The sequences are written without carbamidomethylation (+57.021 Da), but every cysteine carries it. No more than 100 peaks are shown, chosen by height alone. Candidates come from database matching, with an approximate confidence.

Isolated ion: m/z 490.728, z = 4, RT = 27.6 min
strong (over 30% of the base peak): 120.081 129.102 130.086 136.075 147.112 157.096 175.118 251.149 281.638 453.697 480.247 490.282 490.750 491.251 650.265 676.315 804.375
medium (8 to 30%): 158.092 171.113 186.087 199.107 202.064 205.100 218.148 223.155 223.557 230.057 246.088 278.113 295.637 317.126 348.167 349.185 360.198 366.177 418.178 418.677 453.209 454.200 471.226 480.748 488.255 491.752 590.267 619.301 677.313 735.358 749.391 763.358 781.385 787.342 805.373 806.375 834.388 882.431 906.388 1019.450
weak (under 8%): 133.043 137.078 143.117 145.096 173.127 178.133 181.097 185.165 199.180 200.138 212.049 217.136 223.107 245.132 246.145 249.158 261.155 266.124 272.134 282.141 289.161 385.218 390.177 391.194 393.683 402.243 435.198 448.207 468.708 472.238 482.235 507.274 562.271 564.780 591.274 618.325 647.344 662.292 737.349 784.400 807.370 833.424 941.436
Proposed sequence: HLN[Deamidated]SHMNALHQGMQANR [99%]
Modifications: deamidation on N3 | Chemical formula: C79H126N30O25S2 | Share of listed intensity explained: 32% | Cleavages seen: 14 of 16 | Species: Mus musculus | Observed mass: 1958.883 Da | Stretches of unproven order: H1-L2, M6-N7
Assigned peaks: y1-NH3 = 158.092; y1 = 175.118; a2 = 223.155; b2 = 251.149; y2-NH3 = 272.134; y2 = 289.161; b5^2 = 295.637; internal MNA = 317.126; b3-H2O = 348.167; y3 = 360.198; b3 = 366.177; b7^2 = 418.178; b7^2 13C = 418.677; b4-H2O = 435.198; b4 = 453.209; b8^2 = 453.697; b8^2 13C = 454.200; y8^2 = 471.226; y4 = 488.255; a5 = 562.271; b5 = 590.267; b5 13C = 591.274; y5 = 619.301; y6 = 676.315; y6 13C = 677.313; y7-NH3 = 787.342; y7 = 804.375; y7 13C = 805.373; b8 = 906.388; y8 = 941.436

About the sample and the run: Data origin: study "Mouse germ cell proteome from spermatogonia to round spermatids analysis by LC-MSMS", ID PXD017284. Taxonomy: Mus musculus. The sample: material: male germ cells; fraction: fraction 3. Enzymatic digestion was performed using trypsin. The instrument in this experiment was Q Exactive HF; ions were fragmented by HCD.